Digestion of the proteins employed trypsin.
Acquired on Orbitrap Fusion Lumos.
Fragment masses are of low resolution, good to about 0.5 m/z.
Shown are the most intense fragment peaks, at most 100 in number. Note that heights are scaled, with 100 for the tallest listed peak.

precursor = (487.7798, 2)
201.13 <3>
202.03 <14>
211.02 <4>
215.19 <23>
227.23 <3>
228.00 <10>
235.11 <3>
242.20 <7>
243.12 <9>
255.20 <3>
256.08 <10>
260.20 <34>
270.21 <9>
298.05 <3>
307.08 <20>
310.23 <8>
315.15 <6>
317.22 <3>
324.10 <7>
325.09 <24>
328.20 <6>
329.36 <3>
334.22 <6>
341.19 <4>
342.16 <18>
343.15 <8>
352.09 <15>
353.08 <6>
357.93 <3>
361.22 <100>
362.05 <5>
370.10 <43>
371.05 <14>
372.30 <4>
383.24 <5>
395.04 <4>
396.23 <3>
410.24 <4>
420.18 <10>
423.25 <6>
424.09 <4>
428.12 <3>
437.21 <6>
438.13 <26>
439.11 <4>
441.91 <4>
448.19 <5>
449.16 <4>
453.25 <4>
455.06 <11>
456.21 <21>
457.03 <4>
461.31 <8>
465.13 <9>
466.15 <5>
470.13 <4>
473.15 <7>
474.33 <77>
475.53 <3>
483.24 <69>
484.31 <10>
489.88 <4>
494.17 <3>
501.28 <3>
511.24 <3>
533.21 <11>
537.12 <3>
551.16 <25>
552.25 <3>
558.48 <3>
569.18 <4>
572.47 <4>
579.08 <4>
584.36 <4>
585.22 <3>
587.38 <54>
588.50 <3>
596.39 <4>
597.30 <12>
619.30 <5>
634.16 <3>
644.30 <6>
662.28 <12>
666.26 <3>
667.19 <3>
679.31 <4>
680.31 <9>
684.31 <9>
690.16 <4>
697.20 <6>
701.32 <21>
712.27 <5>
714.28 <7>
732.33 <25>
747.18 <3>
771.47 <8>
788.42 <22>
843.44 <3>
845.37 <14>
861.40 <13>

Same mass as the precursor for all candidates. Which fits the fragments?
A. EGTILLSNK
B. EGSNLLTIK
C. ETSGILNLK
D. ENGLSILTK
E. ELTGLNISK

Answer: B
For the b and y ions, the match counts are 6 for A, 10 for B, 5 for C, 5 for D and 5 for E.

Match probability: 99%
Peak identities: 260.20 (y2), 361.22 (y3), 474.33 (y4), 587.38 (y5), 701.32 (y6), 788.42 (y7), 845.37 (y8), 501.28 (b5), 242.20 (y2-H2O), 243.12 (y2-NH3), 771.47 (y7-NH3), 256.08 (b3-H2O), 370.10 (b4-H2O), 483.24 (b5-H2O), 597.30 (b6-NH3), 362.05 (y3 13C), 484.31 (b5-H2O 13C), 588.50 (y5 13C)